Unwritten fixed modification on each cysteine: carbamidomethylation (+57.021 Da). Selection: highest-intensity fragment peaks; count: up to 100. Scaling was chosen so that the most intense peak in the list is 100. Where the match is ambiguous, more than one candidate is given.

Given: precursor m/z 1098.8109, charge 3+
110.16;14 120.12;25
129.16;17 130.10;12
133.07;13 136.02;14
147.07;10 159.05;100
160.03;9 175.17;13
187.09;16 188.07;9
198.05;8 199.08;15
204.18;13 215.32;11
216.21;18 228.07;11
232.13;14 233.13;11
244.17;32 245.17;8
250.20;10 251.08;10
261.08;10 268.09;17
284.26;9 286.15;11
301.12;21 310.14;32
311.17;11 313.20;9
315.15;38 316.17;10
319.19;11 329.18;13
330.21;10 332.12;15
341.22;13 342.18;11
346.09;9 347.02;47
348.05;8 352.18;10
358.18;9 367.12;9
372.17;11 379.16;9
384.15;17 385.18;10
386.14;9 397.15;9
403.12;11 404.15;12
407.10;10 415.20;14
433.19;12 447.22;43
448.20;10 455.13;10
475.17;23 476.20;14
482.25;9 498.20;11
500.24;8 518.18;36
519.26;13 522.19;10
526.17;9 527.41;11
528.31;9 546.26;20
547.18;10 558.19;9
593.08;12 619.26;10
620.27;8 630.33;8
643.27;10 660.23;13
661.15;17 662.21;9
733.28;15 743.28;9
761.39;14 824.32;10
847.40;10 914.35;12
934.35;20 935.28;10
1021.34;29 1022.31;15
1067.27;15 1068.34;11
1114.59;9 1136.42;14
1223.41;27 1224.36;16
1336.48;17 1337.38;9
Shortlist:
* AGWCADYNEPTSFLNTMLSDSSNNTAHYK (confidence 99%)
Mods: only the fixed ones
Formula: C141H204N38O50S2
Monoisotopic mass: 3293.4030 Da
Matched intensity: 44%
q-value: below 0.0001
Neutral mass: 3293.411 Da
Stretches of unproven order: A1-W3, N8-E9, P10-T16
Marked peaks: 147.07 (y1), 310.14 (y2), 447.22 (y3), 518.18 (y4), 619.26 (y5), 733.28 (y6), 847.40 (y7), 934.35 (y8), 1021.34 (y9), 1136.42 (y10), 1223.41 (y11), 1336.48 (y12), 1114.59 (y20^2+), 315.15 (b3), 475.17 (b4), 546.26 (b5), 661.15 (b6), 824.32 (b7), 1067.27 (b9), 914.35 (b16^2+), 110.16 (immonium H), 120.12 (immonium F), 136.02 (immonium Y), 159.05 (immonium W), 448.20 (y3 isotope), 519.26 (y4 isotope), 662.21 (b6 isotope), 935.28 (y8 isotope), 1022.31 (y9 isotope), 1068.34 (b9 isotope), 1224.36 (y11 isotope), 1337.38 (y12 isotope)

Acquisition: The sample was sourced from Salmonella phage SPN3US. Sample conditions: material: cells; medium: M9CA medium with glucose. The proteins underwent trypsin digestion. Mass spectrometer used: Orbitrap Fusion Lumos. MS2 resolution: low (0.5 m/z tolerance).